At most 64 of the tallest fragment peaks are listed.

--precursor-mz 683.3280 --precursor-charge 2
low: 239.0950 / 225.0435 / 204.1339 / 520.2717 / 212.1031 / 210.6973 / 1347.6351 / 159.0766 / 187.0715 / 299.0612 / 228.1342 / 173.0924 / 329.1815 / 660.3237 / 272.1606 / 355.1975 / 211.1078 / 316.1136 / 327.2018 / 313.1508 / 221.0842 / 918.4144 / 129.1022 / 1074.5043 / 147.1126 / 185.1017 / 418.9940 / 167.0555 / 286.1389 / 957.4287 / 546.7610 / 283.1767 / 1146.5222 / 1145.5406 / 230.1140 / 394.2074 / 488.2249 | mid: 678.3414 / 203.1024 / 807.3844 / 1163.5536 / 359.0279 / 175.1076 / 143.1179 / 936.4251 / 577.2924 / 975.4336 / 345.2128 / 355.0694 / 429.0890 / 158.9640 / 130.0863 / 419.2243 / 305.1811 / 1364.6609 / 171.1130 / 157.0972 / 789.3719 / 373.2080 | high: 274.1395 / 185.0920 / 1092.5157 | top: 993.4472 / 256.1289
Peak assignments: 147.1126: y1 +K; 204.1339: y2 +G; 305.1811: y3 +T; 419.2243: y4 +N; 520.2717: y5 +T; 577.2924: y6 +G; 678.3414: y7 +T; 807.3844: y8 +E; 936.4251: y9 +E; 993.4472: y10 +G; 1092.5157: y11 +V; 546.7610: y11 2+; 1163.5536: y12 +A; 203.1024: b2 +TT; 274.1395: b3 +A; 373.2080: b4 +V; 129.1022: y1-H2O; 130.0863: y1-NH3; 660.3237: y7-H2O; 918.4144: y9-H2O; 975.4336: y10-H2O; 488.2249: y10-H2O 2+; 1074.5043: y11-H2O; 1145.5406: y12-H2O; 1146.5222: y12-NH3; 185.0920: b2-H2O; 256.1289: b3-H2O; 355.1975: b4-H2O; 175.1076: a2; 345.2128: a4; 143.1179: int. AV-CO; 157.0972: int. VG; 159.0766: int. TG; 171.1130: int. AV; 173.0924: int. TA; 187.0715: int. GE; 228.1342: int. AVG; 272.1606: int. TAV; 286.1389: int. VGE; 316.1136: int. GEE; 329.1815: int. TAVG
Likeliest peptide: TTAVGEETGTNTGK, 99%
Modifications: none
Molecular formula: C54H92N16O25
Matched intensity: 84%
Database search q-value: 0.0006
Taxon: Nitrososphaera viennensis
Measured neutral mass: 1364.641 Da
Order not shown by the fragments: none

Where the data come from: The sample originates from Nitrososphaera viennensis EN76. The peptides result from digestion with trypsin. Data were collected on Q Exactive HF. The peak lists were processed by MaxQuant, which moves fragments of known charge to their 1+ m/z.